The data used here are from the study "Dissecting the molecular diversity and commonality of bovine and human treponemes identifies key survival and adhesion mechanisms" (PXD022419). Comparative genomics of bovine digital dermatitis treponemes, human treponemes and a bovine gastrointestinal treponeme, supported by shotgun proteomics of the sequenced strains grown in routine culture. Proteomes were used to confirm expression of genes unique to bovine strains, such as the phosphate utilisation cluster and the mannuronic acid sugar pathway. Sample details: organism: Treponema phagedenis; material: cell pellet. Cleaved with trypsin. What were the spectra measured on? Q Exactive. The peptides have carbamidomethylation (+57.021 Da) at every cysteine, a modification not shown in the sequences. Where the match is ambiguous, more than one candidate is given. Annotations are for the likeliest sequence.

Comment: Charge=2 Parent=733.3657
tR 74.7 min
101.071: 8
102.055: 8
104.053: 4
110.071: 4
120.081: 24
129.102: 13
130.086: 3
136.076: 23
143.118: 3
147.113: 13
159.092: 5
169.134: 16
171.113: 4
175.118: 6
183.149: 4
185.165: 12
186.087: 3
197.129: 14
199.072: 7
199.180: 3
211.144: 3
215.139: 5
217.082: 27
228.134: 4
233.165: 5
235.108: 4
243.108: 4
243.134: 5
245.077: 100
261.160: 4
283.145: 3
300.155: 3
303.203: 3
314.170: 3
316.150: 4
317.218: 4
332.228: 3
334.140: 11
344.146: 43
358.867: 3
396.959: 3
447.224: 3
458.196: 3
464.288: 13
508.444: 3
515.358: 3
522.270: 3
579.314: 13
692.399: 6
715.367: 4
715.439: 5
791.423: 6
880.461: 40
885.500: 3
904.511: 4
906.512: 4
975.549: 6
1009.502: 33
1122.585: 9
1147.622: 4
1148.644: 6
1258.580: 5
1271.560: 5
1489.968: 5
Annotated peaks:
147.113: y1 +K
317.218: y3 +AV
464.288: y4 +F
579.314: y5 +D
692.399: y6 +I
880.461: y8 +GM
1009.502: y9 +E
1122.585: y10 +I
245.077: b2 +DE
344.146: b3 +V
129.102: y1-H2O
130.086: y1-NH3
217.082: a2
316.150: a3
143.118: internal AV-CO
171.113: internal AV
215.139: internal IE-CO
243.134: internal IE
300.155: internal IEG
334.140: internal DFA
447.224: internal IDFA
102.055: imm E
104.053: imm M
120.081: imm F
Proposed sequence: DEVIEGMIDFAVK (0.99)
Formula: C65H104N14O22S | Precursor mass error: -0.1 ppm | Intensity explained: 65% | Order taken from the database: D1-E2, G6-M7, A11-V12